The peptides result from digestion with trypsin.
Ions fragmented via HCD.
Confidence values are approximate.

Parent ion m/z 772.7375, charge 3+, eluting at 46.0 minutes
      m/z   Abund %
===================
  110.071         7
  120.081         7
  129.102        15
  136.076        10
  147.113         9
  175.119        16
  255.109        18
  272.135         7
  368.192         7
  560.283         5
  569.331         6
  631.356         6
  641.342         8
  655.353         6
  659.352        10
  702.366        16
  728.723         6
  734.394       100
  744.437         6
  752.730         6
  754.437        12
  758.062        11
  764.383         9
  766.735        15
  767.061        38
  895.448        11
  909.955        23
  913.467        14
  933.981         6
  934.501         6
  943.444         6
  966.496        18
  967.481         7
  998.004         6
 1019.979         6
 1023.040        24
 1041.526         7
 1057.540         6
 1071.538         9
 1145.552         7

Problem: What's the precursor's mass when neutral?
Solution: Evaluating 3 × (m/z − 1.00728) gives 2315.191 Da.

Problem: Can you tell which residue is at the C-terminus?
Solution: Arginine (R).

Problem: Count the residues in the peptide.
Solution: 18 residues in total.

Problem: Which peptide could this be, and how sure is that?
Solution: DRIIGTQEQLNQRWQQFR, very strong

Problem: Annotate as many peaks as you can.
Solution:
m/z 120.081: Imm-F
m/z 175.119: y1
m/z 255.109: b2-NH3
m/z 272.135: b2
m/z 368.192: b3-NH3
m/z 702.366: y10(2+)
m/z 734.394: y17(3+)
m/z 764.383: y5
m/z 766.735: precursor-H2O(3+)
m/z 767.061: precursor-NH3(3+)
m/z 895.448: b8-H2O
m/z 909.955: y14(2+)
m/z 913.467: b8
m/z 933.981: b15(2+)
m/z 966.496: y15(2+)
m/z 998.004: b16(2+)
m/z 1023.040: y16(2+)
m/z 1041.526: b9
m/z 1071.538: b17(2+)
m/z 1145.552: y8-NH3